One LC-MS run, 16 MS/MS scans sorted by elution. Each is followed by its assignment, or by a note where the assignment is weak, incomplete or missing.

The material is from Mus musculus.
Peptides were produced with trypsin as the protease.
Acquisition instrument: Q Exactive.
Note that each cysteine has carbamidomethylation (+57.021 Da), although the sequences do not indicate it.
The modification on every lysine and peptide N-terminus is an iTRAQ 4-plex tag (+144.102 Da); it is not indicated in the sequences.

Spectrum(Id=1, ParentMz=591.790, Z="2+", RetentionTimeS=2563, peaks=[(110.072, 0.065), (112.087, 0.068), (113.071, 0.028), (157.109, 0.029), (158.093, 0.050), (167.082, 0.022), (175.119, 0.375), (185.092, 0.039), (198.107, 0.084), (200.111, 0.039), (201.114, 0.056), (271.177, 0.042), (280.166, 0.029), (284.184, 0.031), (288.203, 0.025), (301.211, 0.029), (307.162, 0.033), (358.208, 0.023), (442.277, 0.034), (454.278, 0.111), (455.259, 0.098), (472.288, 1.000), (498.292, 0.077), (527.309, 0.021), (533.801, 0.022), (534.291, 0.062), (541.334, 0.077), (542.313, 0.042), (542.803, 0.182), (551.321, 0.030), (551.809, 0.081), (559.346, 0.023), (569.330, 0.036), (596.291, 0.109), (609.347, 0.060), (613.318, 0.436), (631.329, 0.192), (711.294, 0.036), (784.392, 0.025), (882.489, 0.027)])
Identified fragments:
- 175.12: y1 +R
- 288.20: y2 +I
- 472.29: y4 +PS
- 301.21: b1 +R
- 711.29: b4 +QS(+79.97)D
- 157.11: y1-H2O
- 158.09: y1-NH3
- 271.18: y2-NH3
- 358.21: y3-NH3
- 454.28: y4-H2O
- 455.26: y4-NH3
- 784.39: y7-H3PO4
- 498.29: b3-H3PO4
- 613.32: b4-H3PO4
- 307.16: b4-H3PO4++
- 542.80: parent-H3PO4++
- 167.08: int PS-H2O
- 185.09: int PS
- 112.09: immonium R-NH3
Sequences that fit: {"RQS(+79.97)DPSIR": "confident, 99%"}

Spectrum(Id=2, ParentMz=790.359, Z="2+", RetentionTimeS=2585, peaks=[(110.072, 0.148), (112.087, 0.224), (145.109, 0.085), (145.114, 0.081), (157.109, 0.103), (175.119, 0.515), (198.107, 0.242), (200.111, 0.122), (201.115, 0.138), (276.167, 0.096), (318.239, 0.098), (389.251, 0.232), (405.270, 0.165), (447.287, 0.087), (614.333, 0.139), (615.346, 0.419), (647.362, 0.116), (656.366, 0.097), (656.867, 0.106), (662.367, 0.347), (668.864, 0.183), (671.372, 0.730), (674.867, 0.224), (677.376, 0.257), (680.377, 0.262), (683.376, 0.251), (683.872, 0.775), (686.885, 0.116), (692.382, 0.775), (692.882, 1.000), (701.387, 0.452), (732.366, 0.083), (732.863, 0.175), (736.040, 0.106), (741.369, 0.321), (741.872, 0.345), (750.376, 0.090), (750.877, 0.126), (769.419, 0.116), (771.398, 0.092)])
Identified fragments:
- 175.12: y1 +R
- 276.17: y2 +T
- 389.25: y3 +L
- 615.35: y5 +PE
- 157.11: y1-H2O
- 771.40: y7-H3PO4
- 741.37: parent-H3PO4++
- 112.09: immonium R-NH3
- 145.11: tag ion
- 741.87: parent-H3PO4++ isotope
Sequences that fit: {"RS(+79.97)SRSS(+79.97)PELTR": "tentative, 45%", "RSS(+79.97)RSS(+79.97)PELTR": "doubtful, 35%", "RSSRS(+79.97)S(+79.97)PELTR": "doubtful, 5%"}
Same sequence; the site is what is uncertain.

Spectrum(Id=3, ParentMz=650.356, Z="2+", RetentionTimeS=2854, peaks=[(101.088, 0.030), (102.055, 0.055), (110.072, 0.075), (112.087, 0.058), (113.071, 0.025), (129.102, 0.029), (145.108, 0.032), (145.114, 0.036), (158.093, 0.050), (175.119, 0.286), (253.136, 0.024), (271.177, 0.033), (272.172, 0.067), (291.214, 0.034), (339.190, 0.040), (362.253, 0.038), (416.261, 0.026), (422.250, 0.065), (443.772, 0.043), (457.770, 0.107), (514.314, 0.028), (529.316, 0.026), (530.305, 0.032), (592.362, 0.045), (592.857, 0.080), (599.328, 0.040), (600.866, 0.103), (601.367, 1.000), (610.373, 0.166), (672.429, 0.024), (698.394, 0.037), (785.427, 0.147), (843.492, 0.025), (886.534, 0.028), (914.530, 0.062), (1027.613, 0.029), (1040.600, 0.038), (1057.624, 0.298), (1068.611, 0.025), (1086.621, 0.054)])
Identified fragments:
- 175.12: y1 +R
- 416.26: y4 +GAL
- 530.31: y5 +N
- 158.09: y1-NH3
- 271.18: y2-NH3
- 599.33: y6-H3PO4
- 698.39: y7-H3PO4
- 785.43: y8-H3PO4
- 672.43: b4-H3PO4
- 843.49: b6-H3PO4
- 422.25: b6-H3PO4++
- 914.53: b7-H3PO4
- 457.77: b7-H3PO4++
- 1027.61: b8-H3PO4
- 514.31: b8-H3PO4++
- 601.37: parent-H3PO4++
- 112.09: immonium R-NH3
- 145.11: tag ion
Sequences that fit: {"KSVS(+79.97)NGALR": "confident, 98%"}

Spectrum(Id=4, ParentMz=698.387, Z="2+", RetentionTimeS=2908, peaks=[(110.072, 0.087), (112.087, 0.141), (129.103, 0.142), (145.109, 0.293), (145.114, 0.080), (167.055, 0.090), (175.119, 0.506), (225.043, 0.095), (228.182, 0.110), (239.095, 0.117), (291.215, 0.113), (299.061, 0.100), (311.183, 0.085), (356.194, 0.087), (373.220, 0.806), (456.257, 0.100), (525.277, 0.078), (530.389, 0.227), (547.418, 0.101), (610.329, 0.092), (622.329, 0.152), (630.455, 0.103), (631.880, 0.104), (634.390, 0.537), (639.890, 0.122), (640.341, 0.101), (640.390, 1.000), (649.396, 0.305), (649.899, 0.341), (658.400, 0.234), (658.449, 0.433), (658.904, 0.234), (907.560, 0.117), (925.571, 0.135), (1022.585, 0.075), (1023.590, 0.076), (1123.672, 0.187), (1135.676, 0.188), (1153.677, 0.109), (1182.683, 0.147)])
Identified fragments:
- 175.12: y1 +R
- 373.22: y3 +PT
- 530.39: b2 +LK
- 658.45: b3 +Q
- 356.19: y3-NH3
- 456.26: y4-H3PO4
- 640.34: y6-H3PO4
- 925.57: b6-H3PO4
- 1123.67: b8-H3PO4
- 630.46: a3
- 649.40: parent-H3PO4++
- 112.09: immonium R-NH3
- 145.11: tag ion
- 649.90: parent-H3PO4++ isotope
Sequences that fit: {"LKQPST(+79.97)PTR": "fairly confident, 95%"}

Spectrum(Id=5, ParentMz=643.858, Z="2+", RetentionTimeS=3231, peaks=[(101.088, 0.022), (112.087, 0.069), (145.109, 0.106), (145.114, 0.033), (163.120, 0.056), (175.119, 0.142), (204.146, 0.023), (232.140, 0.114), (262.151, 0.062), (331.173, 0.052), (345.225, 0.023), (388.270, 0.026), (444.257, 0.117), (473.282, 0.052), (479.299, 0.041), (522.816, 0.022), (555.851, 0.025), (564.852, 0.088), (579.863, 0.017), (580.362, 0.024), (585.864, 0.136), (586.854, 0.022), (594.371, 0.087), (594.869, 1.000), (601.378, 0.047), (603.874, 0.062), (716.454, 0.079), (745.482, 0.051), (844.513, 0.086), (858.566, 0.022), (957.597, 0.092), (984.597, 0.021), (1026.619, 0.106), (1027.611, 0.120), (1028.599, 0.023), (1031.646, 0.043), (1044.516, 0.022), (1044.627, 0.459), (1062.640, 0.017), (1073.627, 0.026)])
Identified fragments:
- 175.12: y1 +R
- 262.15: y2 +S
- 232.14: b1 +S
- 345.23: b2 +L
- 473.28: b3 +Q
- 745.48: b4 +K
- 858.57: b5 +L
- 331.17: y3-H3PO4
- 444.26: y4-H3PO4
- 716.45: y5-H3PO4
- 844.51: y6-H3PO4
- 957.60: y7-H3PO4
- 479.30: y7-H3PO4++
- 204.15: a1
- 594.87: parent-H3PO4++
- 112.09: immonium R-NH3
- 145.11: tag ion
Sequences that fit: {"SLQKLS(+79.97)SR": "fairly confident, 95%", "SLQKLSS(+79.97)R": "doubtful, 5%"}
Same sequence; the site is what is uncertain.

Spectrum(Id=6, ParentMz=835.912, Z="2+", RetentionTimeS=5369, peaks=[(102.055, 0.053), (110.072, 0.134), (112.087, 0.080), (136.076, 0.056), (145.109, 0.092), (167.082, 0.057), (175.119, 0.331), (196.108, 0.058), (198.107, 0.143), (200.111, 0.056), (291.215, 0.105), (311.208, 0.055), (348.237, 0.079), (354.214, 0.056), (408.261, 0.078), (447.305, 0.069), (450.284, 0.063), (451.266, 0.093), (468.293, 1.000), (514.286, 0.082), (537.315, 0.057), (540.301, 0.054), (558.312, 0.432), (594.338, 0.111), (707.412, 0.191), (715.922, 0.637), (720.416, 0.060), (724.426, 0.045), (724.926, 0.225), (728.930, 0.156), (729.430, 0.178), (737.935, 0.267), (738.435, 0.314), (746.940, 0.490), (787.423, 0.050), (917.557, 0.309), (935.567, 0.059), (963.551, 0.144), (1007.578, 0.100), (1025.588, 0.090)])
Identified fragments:
- 175.12: y1 +R
- 468.29: y4 +PPV
- 354.21: y3-NH3
- 450.28: y4-H2O
- 451.27: y4-NH3
- 537.32: y5-H3PO4
- 594.34: y6-H3PO4
- 707.41: y7-H3PO4
- 917.56: y9-H3PO4
- 558.31: b4-H3PO4
- 112.09: immonium R-NH3
- 145.11: tag ion
Sequences that fit: {"RSTS(+79.97)PIIGS(+79.97)PPVR": "fairly confident, 85%", "RS(+79.97)TSPIIGS(+79.97)PPVR": "doubtful, 10%"}
Same sequence; the site is what is uncertain.

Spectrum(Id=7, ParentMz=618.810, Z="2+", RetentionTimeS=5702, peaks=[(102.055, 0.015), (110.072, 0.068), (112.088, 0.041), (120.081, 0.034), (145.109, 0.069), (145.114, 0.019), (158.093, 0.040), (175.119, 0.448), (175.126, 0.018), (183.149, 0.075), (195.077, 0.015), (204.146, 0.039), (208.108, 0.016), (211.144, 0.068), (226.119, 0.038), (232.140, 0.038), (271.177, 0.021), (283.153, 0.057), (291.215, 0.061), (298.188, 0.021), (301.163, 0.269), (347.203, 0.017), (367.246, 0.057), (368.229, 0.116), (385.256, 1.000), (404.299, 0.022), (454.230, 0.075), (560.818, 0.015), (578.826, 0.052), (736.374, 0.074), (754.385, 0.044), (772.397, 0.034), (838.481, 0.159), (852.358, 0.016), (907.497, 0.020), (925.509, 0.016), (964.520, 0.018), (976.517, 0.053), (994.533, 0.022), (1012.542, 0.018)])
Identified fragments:
- 175.12: y1 +R
- 385.26: y3 +PL
- 838.48: y7
- 232.14: b1 +S
- 852.36: b6
- 158.09: y1-NH3
- 271.18: y2-NH3
- 367.25: y3-H2O
- 368.23: y3-NH3
- 907.50: y8-H3PO4
- 301.16: b2-H3PO4
- 754.39: b6-H3PO4
- 964.52: b8-H3PO4
- 204.15: a1
- 183.15: int PL-CO
- 211.14: int PL
- 226.12: int PQ
- 454.23: int PQLD
- 112.09: immonium R-NH3
- 145.11: tag ion
Sequences that fit: {"SS(+79.97)PQLDPLR": "fairly confident, 90%", "S(+79.97)SPQLDPLR": "doubtful, 10%"}
Same sequence; the site is what is uncertain.

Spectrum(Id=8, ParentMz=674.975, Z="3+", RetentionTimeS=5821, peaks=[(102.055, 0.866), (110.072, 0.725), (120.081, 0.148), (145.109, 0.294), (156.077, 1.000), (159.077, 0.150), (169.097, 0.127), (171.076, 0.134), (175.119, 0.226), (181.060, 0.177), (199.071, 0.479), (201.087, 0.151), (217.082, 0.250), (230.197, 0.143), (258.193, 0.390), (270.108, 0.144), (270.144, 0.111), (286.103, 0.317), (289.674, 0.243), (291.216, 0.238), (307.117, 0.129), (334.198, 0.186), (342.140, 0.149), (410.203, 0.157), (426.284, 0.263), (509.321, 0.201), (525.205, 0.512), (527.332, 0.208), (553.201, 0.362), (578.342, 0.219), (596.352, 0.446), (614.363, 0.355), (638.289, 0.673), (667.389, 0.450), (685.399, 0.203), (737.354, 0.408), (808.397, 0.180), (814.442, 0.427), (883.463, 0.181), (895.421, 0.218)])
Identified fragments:
- 156.08: y1 +H
- 342.14: y3 +GE
- 258.19: b1 +L
- 426.28: b3 +PA
- 527.33: b4 +T
- 614.36: b5 +S
- 685.40: b6 +A
- 814.44: b7 +E
- 525.21: y5-H3PO4
- 638.29: y6-H3PO4
- 737.35: y7-H3PO4
- 808.40: y8-H3PO4
- 895.42: y9-H3PO4
- 509.32: b4-H2O
- 596.35: b5-H2O
- 667.39: b6-H2O
- 883.46: b8-H2O
- 230.20: a1
- 159.08: int SA
- 169.10: int PA
- 199.07: int ES-H2O
- 201.09: int AE
- 217.08: int ES
- 270.14: int PAT
- 102.06: immonium E
- 110.07: immonium H
- 145.11: tag ion
Sequences that fit: {"LPATSAESESAVIS(+79.97)NGEH": "confident, 99%"}

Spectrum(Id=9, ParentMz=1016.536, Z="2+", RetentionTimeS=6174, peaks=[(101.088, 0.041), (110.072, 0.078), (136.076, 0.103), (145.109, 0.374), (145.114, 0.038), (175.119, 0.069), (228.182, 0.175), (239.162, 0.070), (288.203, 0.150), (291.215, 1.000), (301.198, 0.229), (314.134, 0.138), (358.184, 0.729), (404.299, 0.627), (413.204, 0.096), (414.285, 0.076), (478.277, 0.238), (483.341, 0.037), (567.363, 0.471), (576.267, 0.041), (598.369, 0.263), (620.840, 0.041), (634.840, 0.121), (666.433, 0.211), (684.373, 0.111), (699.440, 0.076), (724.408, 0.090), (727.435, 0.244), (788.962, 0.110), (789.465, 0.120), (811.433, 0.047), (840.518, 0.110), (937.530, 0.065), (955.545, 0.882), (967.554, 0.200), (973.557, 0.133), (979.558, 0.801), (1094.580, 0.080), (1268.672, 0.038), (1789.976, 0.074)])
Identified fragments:
- 291.22: y1 +K
- 404.30: y2 +L
- 567.36: y3 +Y
- 666.43: y4 +V
- 979.56: y7 +PSE
- 1094.58: y8 +D
- 788.96: y11++ +PKL
- 358.18: b3-H3PO4
- 727.44: b5-H3PO4
- 840.52: b6-H3PO4
- 955.55: b7-H3PO4
- 478.28: b7-H3PO4++
- 1268.67: b10-H3PO4
- 634.84: b10-H3PO4++
- 684.37: b11-H3PO4++
- 967.55: parent-H3PO4++
- 314.13: int PSE
- 413.20: int LDPS
- 483.34: int PKL
- 576.27: int PSEVY
- 598.37: int PKLD
- 136.08: immonium Y
- 145.11: tag ion
- 789.47: y11++ isotope
Sequences that fit: {"SGS(+79.97)PKLDPSEVYLK": "fairly confident, 90%", "S(+79.97)GSPKLDPSEVYLK": "doubtful, 10%"}
Same sequence; the site is what is uncertain.

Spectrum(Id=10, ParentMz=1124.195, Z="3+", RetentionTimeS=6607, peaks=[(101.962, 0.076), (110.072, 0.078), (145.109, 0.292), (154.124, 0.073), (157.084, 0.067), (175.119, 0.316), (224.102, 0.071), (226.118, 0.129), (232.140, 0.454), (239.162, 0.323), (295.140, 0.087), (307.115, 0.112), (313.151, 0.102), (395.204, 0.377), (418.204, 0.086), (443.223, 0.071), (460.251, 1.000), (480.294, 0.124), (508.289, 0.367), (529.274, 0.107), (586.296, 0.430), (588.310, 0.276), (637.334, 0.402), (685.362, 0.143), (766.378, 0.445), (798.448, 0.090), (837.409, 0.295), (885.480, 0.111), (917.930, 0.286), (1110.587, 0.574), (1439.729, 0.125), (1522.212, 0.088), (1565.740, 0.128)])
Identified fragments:
- 175.12: y1 +R
- 460.25: y4 +PST
- 232.14: b1 +S
- 395.20: b2 +Y
- 508.29: b3 +L
- 637.33: b4 +E
- 766.38: b5 +E
- 837.41: b6 +A
- 917.93: b15++
- 443.22: y4-NH3
- 529.27: y5-H3PO4
- 586.30: y6-H3PO4
- 685.36: y7-H3PO4
- 798.45: y8-H3PO4
- 885.48: y9-H3PO4
- 1110.59: y11-H3PO4
- 480.29: a3
- 226.12: int PQ
- 295.14: int PQS-H2O
- 313.15: int PQS
- 145.11: tag ion
Sequences that fit: {"SYLEEAPERSEGVQDAQEPQSLVGS(+79.97)PSTR": "confident, 99%"}

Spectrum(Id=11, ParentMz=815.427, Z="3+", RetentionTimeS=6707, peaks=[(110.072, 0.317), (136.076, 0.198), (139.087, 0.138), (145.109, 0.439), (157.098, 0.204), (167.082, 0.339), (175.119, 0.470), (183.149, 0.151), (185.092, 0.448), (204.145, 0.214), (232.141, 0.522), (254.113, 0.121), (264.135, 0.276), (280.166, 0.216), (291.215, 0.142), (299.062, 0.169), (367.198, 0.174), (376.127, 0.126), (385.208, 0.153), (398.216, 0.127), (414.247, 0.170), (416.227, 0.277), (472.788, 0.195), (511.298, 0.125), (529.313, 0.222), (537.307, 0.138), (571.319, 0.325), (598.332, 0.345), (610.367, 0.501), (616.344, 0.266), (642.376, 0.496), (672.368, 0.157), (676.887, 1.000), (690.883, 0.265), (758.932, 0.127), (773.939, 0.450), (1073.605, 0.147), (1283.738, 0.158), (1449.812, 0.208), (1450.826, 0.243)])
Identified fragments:
- 175.12: y1 +R
- 571.32: y5
- 672.37: y6 +T
- 472.79: y7++ +K
- 1073.61: y8 +E
- 537.31: y8++
- 1283.74: y10 +PI
- 642.38: y10++
- 232.14: b1 +S
- 416.23: b3 +PS
- 529.31: b4 +L
- 616.34: b5 +S
- 676.89: y11-H3PO4++
- 1449.81: y12-H3PO4
- 773.94: y13-H3PO4++
- 398.22: b3-H2O
- 511.30: b4-H2O
- 598.33: b5-H2O
- 204.15: a1
- 157.10: int PS-CO
- 167.08: int PS-H2O
- 185.09: int PS
- 385.21: int PSLS
- 145.11: tag ion
- 1450.83: y12-H3PO4 isotope
Sequences that fit: {"SPSLSPSPPS(+79.97)PIEKTPLGER": "confident, 98%"}

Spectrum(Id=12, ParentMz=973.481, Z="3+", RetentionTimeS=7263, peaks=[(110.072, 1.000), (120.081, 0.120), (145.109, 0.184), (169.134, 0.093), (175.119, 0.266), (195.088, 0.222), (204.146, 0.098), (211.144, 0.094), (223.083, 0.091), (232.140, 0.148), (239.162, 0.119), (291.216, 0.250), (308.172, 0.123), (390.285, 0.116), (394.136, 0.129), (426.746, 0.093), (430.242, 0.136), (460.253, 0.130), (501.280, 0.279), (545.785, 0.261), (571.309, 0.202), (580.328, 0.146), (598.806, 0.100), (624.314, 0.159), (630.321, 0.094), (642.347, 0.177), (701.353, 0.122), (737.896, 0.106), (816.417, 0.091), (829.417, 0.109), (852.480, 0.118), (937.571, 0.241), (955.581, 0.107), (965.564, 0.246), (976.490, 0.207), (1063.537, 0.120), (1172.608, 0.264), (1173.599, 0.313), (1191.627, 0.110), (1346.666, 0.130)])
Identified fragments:
- 175.12: y1 +R
- 430.24: y4 +PSA
- 501.28: y5 +A
- 630.32: y6 +E
- 701.35: y7 +A
- 829.42: y8 +Q
- 976.49: y9 +F
- 1172.61: y11 +PV
- 1346.67: y13 +SS
- 1063.54: b8
- 571.31: b4-H3PO4
- 642.35: b5-H3PO4
- 852.48: b7-H3PO4
- 426.75: b7-H3PO4++
- 965.56: b8-H3PO4
- 580.33: b10-H3PO4++
- 737.90: b13-H3PO4++
- 195.09: int HG
- 211.14: int PL
- 308.17: int IHG
- 110.07: immonium H
- 120.08: immonium F
- 145.11: tag ion
Sequences that fit: {"RSNS(+79.97)APLIHGLSDSSPVFQAEAPSAR": "leaning, 65%", "RS(+79.97)NSAPLIHGLSDSSPVFQAEAPSAR": "doubtful, 35%"}
Same sequence; the site is what is uncertain.

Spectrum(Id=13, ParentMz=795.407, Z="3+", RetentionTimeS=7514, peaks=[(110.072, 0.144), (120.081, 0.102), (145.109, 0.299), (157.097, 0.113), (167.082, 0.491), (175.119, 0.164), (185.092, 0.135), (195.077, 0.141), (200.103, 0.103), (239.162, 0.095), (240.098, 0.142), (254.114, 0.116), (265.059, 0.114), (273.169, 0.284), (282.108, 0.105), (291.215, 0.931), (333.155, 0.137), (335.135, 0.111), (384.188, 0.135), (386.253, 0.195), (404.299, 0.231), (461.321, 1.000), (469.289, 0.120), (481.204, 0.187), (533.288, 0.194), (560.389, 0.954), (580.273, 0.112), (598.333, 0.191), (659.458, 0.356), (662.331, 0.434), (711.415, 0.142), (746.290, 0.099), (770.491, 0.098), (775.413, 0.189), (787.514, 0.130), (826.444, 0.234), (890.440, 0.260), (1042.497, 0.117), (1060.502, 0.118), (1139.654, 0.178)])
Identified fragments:
- 291.22: y1 +K
- 404.30: y2 +L
- 461.32: y3 +G
- 560.39: y4 +V
- 659.46: y5 +V
- 787.51: y6 +Q
- 273.17: b1 +Q
- 386.25: b2 +L
- 533.29: b3 +M(+15.99)
- 662.33: b4 +E
- 775.41: b5 +L
- 890.44: b6 +D
- 770.49: y6-NH3
- 469.29: b3-CH4SO
- 598.33: b4-CH4SO
- 711.42: b5-CH4SO
- 826.44: b6-CH4SO
- 1060.50: b8-H3PO4
- 157.10: int VG
- 167.08: int PS-H2O
- 185.09: int PS
- 200.10: int AQ
- 265.06: int S(+79.97)P
- 384.19: int PSAQ
- 145.11: tag ion
Sequences that fit: {"QLM(+15.99)ELDTS(+79.97)PSPSAQVVGLK": "tentative, 50%", "QLM(+15.99)ELDTSPS(+79.97)PSAQVVGLK": "doubtful, 25%", "QLM(+15.99)ELDT(+79.97)SPSPSAQVVGLK": "doubtful, 15%", "QLM(+15.99)ELDTSPSPS(+79.97)AQVVGLK": "doubtful, 5%"}
Same sequence; the site is what is uncertain.

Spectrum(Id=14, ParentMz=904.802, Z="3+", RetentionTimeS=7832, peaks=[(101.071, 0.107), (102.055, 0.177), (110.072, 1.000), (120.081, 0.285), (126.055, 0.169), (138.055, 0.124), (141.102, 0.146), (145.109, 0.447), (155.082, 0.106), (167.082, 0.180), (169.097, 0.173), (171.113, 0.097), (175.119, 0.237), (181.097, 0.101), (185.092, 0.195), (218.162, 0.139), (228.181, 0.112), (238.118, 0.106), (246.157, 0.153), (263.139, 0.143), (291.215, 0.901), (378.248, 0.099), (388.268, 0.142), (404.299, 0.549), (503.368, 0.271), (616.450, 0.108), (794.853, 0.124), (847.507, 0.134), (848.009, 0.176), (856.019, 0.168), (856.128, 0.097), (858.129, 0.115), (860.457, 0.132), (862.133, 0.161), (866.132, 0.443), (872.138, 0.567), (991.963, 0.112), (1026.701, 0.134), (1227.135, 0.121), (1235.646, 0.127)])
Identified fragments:
- 291.22: y1 +K
- 404.30: y2 +L
- 503.37: y3 +V
- 616.45: y4 +L
- 1026.70: y8
- 856.02: y13++
- 246.16: b1 +T
- 847.51: y13-NH3++
- 794.85: b12-H3PO4++
- 218.16: a1
- 872.14: parent-H3PO4+++
- 102.06: immonium E
- 145.11: tag ion
- 848.01: y13-NH3++ isotope
Sequences that fit: {"TS(+79.97)SEEEDNRREEPSLLLVLK": "tentative, 40%", "TSS(+79.97)EEEDNRREEPSLLLVLK": "tentative, 40%", "T(+79.97)SSEEEDNRREEPSLLLVLK": "doubtful, 5%"}
Same sequence; the site is what is uncertain.

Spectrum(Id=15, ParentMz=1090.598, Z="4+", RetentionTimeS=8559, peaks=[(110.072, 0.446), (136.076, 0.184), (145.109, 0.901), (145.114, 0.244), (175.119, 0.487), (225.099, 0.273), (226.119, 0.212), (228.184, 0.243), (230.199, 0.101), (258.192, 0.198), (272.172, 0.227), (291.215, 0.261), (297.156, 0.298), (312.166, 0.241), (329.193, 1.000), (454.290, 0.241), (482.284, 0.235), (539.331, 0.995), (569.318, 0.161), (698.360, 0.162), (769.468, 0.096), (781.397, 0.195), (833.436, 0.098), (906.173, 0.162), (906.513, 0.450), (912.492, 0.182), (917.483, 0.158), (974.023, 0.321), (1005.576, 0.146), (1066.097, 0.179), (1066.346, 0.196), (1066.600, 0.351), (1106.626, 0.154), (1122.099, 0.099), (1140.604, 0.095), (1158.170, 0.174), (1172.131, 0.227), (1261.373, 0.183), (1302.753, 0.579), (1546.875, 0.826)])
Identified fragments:
- 175.12: y1 +R
- 329.19: y3 +PG
- 539.33: y5 +PI
- 258.19: b1 +I
- 482.28: b3 +SH
- 569.32: b4 +S
- 698.36: b5 +E
- 912.49: b7 +TL
- 1140.60: b9 +VE
- 833.44: b14++
- 917.48: b16++ +PA
- 974.02: b17++ +L
- 1122.10: b20++ +PQA
- 312.17: y3-NH3
- 906.51: y9-H3PO4
- 1005.58: y10-H3PO4
- 1106.63: y11-H3PO4
- 1302.75: y13-H3PO4
- 1546.88: y15-H3PO4
- 1158.17: y21-H3PO4++
- 781.40: b6-H2O
- 230.20: a1
- 454.29: a3
- 1066.10: parent-H3PO4++++
- 225.10: int SH
- 226.12: int QP
- 297.16: int QPA
- 769.47: int PQAVTK
- 110.07: immonium H
- 145.11: tag ion
- 1066.35: parent-H3PO4++++ isotope
- 1066.60: parent-H3PO4++++ 2nd isotope
Sequences that fit: {"ISHSETLVESRPGQPALPQAVTKPFPVTVANIS(+79.97)PIPGR": "fairly confident, 90%"}

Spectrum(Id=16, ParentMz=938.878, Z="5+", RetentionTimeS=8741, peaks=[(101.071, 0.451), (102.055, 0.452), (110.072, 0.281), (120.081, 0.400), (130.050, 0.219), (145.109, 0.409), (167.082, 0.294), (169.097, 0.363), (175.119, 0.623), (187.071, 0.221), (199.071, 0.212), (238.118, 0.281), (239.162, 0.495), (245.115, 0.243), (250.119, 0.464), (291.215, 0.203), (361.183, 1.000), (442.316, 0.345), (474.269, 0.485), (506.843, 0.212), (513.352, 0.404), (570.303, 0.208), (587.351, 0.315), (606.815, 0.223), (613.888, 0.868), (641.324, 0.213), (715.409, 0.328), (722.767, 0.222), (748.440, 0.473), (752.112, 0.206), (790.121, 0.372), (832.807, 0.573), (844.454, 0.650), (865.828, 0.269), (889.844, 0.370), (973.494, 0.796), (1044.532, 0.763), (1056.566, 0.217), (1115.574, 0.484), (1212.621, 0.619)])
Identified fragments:
- 175.12: y1 +R
- 361.18: y3 +GE
- 474.27: y4 +L
- 587.35: y5 +L
- 715.41: y6 +Q
- 844.45: y7 +E
- 973.49: y8 +E
- 1044.53: y9 +A
- 1115.57: y10 +A
- 1212.62: y11 +P
- 606.82: y11++
- 442.32: b3 +IAL
- 513.35: b4 +A
- 506.84: b7++ +LNK
- 613.89: b9++ +VD
- 748.44: b12++ +GPD
- 722.77: b17+++
- 790.12: b19+++ +SD
- 832.81: b20+++ +Q
- 865.83: b21+++ +V
- 641.32: y12-H3PO4++
- 169.10: int PA
- 187.07: int GE
- 101.07: immonium Q
- 102.06: immonium E
- 145.11: tag ion
Sequences that fit: {"IALALNKVDGPDVALKDSDQVAQSDGEES(+79.97)PAAEEQLLGER": "fairly confident, 85%", "IALALNKVDGPDVALKDSDQVAQS(+79.97)DGEESPAAEEQLLGER": "doubtful, 5%", "IALALNKVDGPDVALKDS(+79.97)DQVAQSDGEESPAAEEQLLGER": "doubtful, 5%"}
Same sequence; the site is what is uncertain.